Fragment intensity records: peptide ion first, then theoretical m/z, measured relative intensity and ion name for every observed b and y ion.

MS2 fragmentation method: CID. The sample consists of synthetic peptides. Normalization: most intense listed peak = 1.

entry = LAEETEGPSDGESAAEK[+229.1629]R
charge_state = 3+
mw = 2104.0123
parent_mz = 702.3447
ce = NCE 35
266.692,"0.01" <y2++>
314.171,"0.02" <b3>
402.250,"0.01" <y5++>
443.214,"0.06" <b4>
445.766,"0.04" <y6++>
510.288,"0.03" <y7++>
532.377,"0.02" <y2>
538.799,"0.10" <y8++>
544.261,"0.06" <b5>
596.312,"0.04" <y9++>
639.828,"0.02" <y10++>
661.419,"0.02" <y3>
673.304,"0.19" <b6>
688.354,"0.33" <y11++>
716.865,"1.00" <y12++>
730.325,"0.08" <b7>
781.386,"0.38" <y13++>
827.378,"0.01" <b8>
831.910,"0.37" <y14++>
896.432,"0.17" <y15++>
960.953,"0.12" <y16++>
965.958,"0.03" <b17++>
996.471,"0.03" <y17++>
1029.437,"0.01" <b10>
//

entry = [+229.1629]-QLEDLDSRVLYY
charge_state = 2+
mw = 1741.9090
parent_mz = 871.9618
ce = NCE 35
345.145,"0.01" <y2>
358.229,"0.08" <b1>
471.313,"0.04" <b2>
572.288,"0.01" <y9++>
593.817,"0.06" <b8++>
600.355,"0.08" <b3>
643.351,"0.06" <b9++>
699.893,"0.16" <b10++>
713.398,"0.01" <y5>
715.382,"0.35" <b4>
781.425,"0.16" <b11++>
800.430,"1.00" <y6>
828.466,"0.06" <b5>
915.457,"0.02" <y7>
943.493,"0.91" <b6>
1028.541,"0.22" <y8>
1030.525,"0.02" <b7>
1143.568,"0.06" <y9>
1272.611,"0.04" <y10>
1385.695,"0.06" <y11>
1398.779,"0.01" <b10>
//

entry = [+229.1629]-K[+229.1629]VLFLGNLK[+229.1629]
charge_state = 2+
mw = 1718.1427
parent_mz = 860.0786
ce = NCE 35
330.716,"0.02" <y4++>
376.276,"0.48" <y1>
473.828,"0.05" <b4++>
489.360,"0.25" <y2>
517.334,"0.01" <y7++>
530.370,"0.04" <b5++>
558.881,"0.05" <b6++>
587.428,"1.00" <b1>
603.403,"0.16" <y3>
615.902,"0.34" <b7++>
660.424,"0.79" <y4>
672.444,"0.12" <b8++>
686.497,"0.58" <b2>
773.508,"0.62" <y5>
799.581,"0.61" <b3>
920.577,"0.59" <y6>
946.649,"0.63" <b4>
1033.661,"0.69" <y7>
1059.733,"0.55" <b5>
1116.755,"0.15" <b6>
1132.729,"0.80" <y8>
1230.797,"0.41" <b7>
1343.881,"0.37" <b8>
//

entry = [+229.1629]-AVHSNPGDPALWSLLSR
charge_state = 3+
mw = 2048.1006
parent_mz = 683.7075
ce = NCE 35
262.151,"0.01" <y2>
269.171,"0.01" <b3++>
301.207,"0.03" <b1>
312.687,"0.02" <b4++>
369.708,"0.17" <b5++>
375.235,"0.02" <y3>
400.276,"0.06" <b2>
418.235,"0.02" <b6++>
437.761,"0.04" <y7++>
446.746,"0.05" <b7++>
488.319,"0.04" <y4>
504.259,"1.00" <b8++>
521.806,"0.15" <y9++>
537.335,"0.09" <b3>
552.785,"0.03" <b9++>
575.351,"0.09" <y5>
579.319,"0.03" <y10++>
588.304,"0.15" <b10++>
607.830,"0.01" <y11++>
624.367,"0.05" <b4>
644.846,"0.09" <b11++>
656.356,"0.37" <y12++>
713.378,"0.02" <y13++>
738.410,"0.27" <b5>
761.430,"0.16" <y6>
781.402,"0.03" <b13++>
837.944,"0.01" <b14++>
874.515,"0.08" <y7>
894.486,"0.02" <b15++>
945.552,"0.03" <y8>
1007.511,"0.11" <b8>
1042.604,"0.53" <y9>
1157.631,"0.04" <y10>
1214.653,"0.02" <y11>
1311.706,"0.08" <y12>
//

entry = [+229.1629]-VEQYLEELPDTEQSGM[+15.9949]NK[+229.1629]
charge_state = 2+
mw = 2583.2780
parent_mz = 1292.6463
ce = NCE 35
458.281,"0.06" <b2>
490.319,"0.03" <y2>
586.340,"0.09" <b3>
749.403,"0.15" <b4>
781.408,"0.03" <y5>
862.487,"0.21" <b5>
909.466,"0.06" <y6>
991.530,"0.29" <b6>
1038.509,"0.03" <y7>
1120.572,"0.68" <b7>
1139.556,"0.24" <y8>
1233.656,"1.00" <b8>
1351.636,"0.71" <y10>
1445.736,"0.26" <b10>
1464.720,"0.18" <y11>
1593.763,"0.12" <y12>
1675.826,"0.06" <b12>
1722.805,"0.09" <y13>
1803.885,"0.06" <b13>
1835.889,"0.06" <y14>
//

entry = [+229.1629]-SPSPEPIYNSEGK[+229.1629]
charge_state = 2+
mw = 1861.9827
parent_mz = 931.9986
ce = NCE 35
317.202,"0.23" <b1>
376.276,"0.06" <y1>
433.297,"0.38" <y2>
501.287,"0.20" <b3>
562.340,"0.10" <y3>
568.811,"0.15" <y8++>
598.340,"0.01" <b4>
649.372,"0.23" <y4>
681.859,"0.20" <y10++>
725.375,"0.03" <y11++>
727.382,"0.57" <b5>
763.415,"0.28" <y5>
773.901,"0.30" <y12++>
824.435,"0.04" <b6>
926.478,"0.01" <y6>
937.519,"0.06" <b7>
1039.562,"0.04" <y7>
1100.583,"0.10" <b8>
1136.615,"1.00" <y8>
1214.625,"0.09" <b9>
1265.657,"0.04" <y9>
1301.657,"0.04" <b10>
1362.710,"0.35" <y10>
1430.700,"0.16" <b11>
1449.742,"0.06" <y11>
1487.722,"0.04" <b12>
1546.795,"0.50" <y12>
//

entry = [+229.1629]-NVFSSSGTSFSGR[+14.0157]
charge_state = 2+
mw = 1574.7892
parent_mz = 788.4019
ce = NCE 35
333.188,"0.04" <y3>
334.672,"0.01" <y6++>
344.213,"0.69" <b1>
406.698,"0.01" <y8++>
443.282,"0.60" <b2>
480.257,"0.07" <y4>
493.731,"0.01" <y10++>
567.289,"0.10" <y5>
590.350,"0.53" <b3>
616.799,"0.02" <y12++>
668.336,"0.06" <y6>
677.382,"0.32" <b4>
725.358,"0.22" <y7>
764.414,"0.37" <b5>
812.390,"0.28" <y8>
851.446,"0.14" <b6>
899.422,"0.32" <y9>
908.468,"0.09" <b7>
986.454,"0.62" <y10>
1009.515,"0.14" <b8>
1096.547,"0.13" <b9>
1133.522,"1.00" <y11>
1232.591,"0.33" <y12>
1243.616,"0.10" <b10>
1330.648,"0.12" <b11>
1387.669,"0.16" <b12>
//

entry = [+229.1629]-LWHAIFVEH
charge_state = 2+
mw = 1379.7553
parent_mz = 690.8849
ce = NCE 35
285.119,"0.14" <y2>
343.254,"0.10" <b1>
369.218,"0.33" <b4++>
384.188,"0.10" <y3>
425.760,"0.50" <b5++>
426.722,"0.03" <y7++>
499.295,"0.94" <b6++>
519.761,"0.03" <y8++>
529.334,"0.12" <b2>
531.256,"0.35" <y4>
548.829,"0.40" <b7++>
613.350,"0.93" <b8++>
644.340,"0.16" <y5>
666.393,"0.29" <b3>
715.377,"0.11" <y6>
737.430,"0.33" <b4>
850.514,"0.70" <b5>
852.436,"0.09" <y7>
997.582,"0.43" <b6>
1038.516,"0.11" <y8>
1096.651,"0.67" <b7>
1225.693,"1.00" <b8>
//

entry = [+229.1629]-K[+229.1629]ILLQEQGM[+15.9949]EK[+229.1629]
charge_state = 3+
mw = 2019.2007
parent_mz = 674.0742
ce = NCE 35
350.760,"0.12" <b2++>
376.276,"0.25" <y1>
407.302,"0.50" <b3++>
463.844,"0.50" <b4++>
505.318,"0.25" <y2>
527.873,"0.75" <b5++>
592.394,"0.88" <b6++>
652.354,"0.38" <y3>
656.424,"1.00" <b7++>
684.934,"0.38" <b8++>
709.375,"0.38" <y4>
758.452,"0.12" <b9++>
822.973,"0.38" <b10++>
837.434,"0.25" <y5>
926.680,"0.12" <b4>
966.476,"0.12" <y6>
//

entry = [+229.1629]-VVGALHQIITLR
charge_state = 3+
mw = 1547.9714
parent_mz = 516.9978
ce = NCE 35
175.119,"0.04" <y1>
288.203,"0.02" <y2>
329.239,"0.03" <b1>
372.242,"0.03" <y6++>
389.251,"0.18" <y3>
403.758,"0.35" <b6++>
428.307,"0.02" <b2>
440.772,"0.24" <y7++>
467.787,"1.00" <b7++>
485.328,"0.04" <b3>
497.314,"0.04" <y8++>
502.335,"0.46" <y4>
524.329,"0.08" <b8++>
556.366,"0.27" <b4>
580.871,"0.09" <b9++>
610.877,"0.02" <y11++>
615.419,"0.58" <y5>
631.395,"0.03" <b10++>
669.450,"0.84" <b5>
687.937,"0.01" <b11++>
743.477,"0.59" <y6>
806.509,"0.10" <b6>
880.536,"0.04" <y7>
//

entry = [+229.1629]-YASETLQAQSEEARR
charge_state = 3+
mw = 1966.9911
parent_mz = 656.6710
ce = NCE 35
201.632,"0.12" <y3++>
266.154,"0.14" <y4++>
331.220,"0.03" <y2>
374.191,"0.07" <y6++>
393.234,"0.10" <b1>
402.257,"0.14" <y3>
438.220,"0.05" <y7++>
464.271,"0.15" <b2>
473.739,"0.19" <y8++>
531.300,"0.07" <y4>
537.768,"0.08" <y9++>
551.303,"0.15" <b3>
594.310,"0.10" <y10++>
644.834,"0.47" <y11++>
680.345,"0.36" <b4>
709.355,"0.05" <y12++>
747.374,"0.17" <y6>
752.871,"0.19" <y13++>
781.393,"0.58" <b5>
788.390,"0.47" <y14++>
875.433,"0.07" <y7>
894.477,"0.31" <b6>
897.447,"1.00" <b14++>
946.470,"0.07" <y8>
1022.536,"0.17" <b7>
1074.529,"0.02" <y9>
1093.573,"0.08" <b8>
1221.631,"0.05" <b9>
1437.706,"0.05" <b11>
1566.749,"0.07" <b12>
1637.786,"0.02" <b13>
//

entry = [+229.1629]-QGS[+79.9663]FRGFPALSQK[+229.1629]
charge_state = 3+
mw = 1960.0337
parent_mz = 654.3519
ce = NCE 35
358.229,"0.04" <b1>
376.276,"0.08" <y1>
415.250,"0.02" <b2>
436.774,"0.08" <y6++>
443.213,"0.10" <b5++>
471.723,"0.03" <b6++>
504.334,"0.06" <y2>
545.258,"0.24" <b7++>
582.249,"0.02" <b3>
591.366,"0.32" <y3>
593.784,"0.01" <b8++>
616.869,"0.79" <y9++>
629.303,"0.07" <b9++>
685.845,"0.06" <b10++>
690.404,"1.00" <y10++>
704.450,"0.10" <y4>
729.317,"0.02" <b4>
775.488,"0.03" <y5>
793.390,"0.02" <b12++>
802.413,"0.02" <y12++>
872.540,"0.49" <y6>
1019.609,"0.02" <y7>
1076.630,"0.11" <y8>
1089.508,"0.03" <b7>
//

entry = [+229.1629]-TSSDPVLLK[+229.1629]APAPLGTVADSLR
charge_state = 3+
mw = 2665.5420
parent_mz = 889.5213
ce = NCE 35
330.687,"0.01" <y6++>
331.218,"0.04" <b1>
375.235,"0.16" <y3>
409.722,"0.01" <y8++>
418.250,"0.02" <b2>
466.264,"0.01" <y9++>
490.262,"0.07" <y4>
514.790,"0.04" <y10++>
550.309,"0.01" <y11++>
561.299,"0.05" <y5>
598.835,"0.04" <y12++>
620.309,"1.00" <b4>
634.354,"0.02" <y13++>
660.367,"0.08" <y6>
700.432,"0.50" <b9++>
717.362,"0.08" <b5>
735.950,"0.67" <b10++>
761.415,"0.26" <y7>
784.477,"0.08" <b11++>
812.983,"0.07" <y14++>
816.430,"0.17" <b6>
818.437,"0.17" <y8>
819.995,"0.35" <b12++>
868.522,"0.77" <b13++>
869.525,"0.20" <y15++>
925.064,"0.07" <b14++>
926.067,"0.10" <y16++>
929.514,"0.14" <b7>
931.521,"0.06" <y9>
953.574,"0.09" <b15++>
975.601,"0.04" <y17++>
1004.098,"0.05" <b16++>
1024.127,"0.68" <y18++>
1028.573,"0.26" <y10>
1042.598,"0.11" <b8>
1053.632,"0.09" <b17++>
1081.641,"0.07" <y19++>
1089.151,"0.09" <b18++>
1099.611,"0.06" <y11>
1125.157,"0.03" <y20++>
1146.664,"0.31" <b19++>
1168.673,"0.08" <y21++>
1190.180,"0.05" <b20++>
1196.663,"0.67" <y12>
1246.722,"0.12" <b21++>
1267.700,"0.24" <y13>
1399.856,"0.03" <b9>
1470.893,"0.04" <b10>
1624.958,"0.06" <y14>
1638.983,"0.01" <b12>
1738.042,"0.01" <y15>
//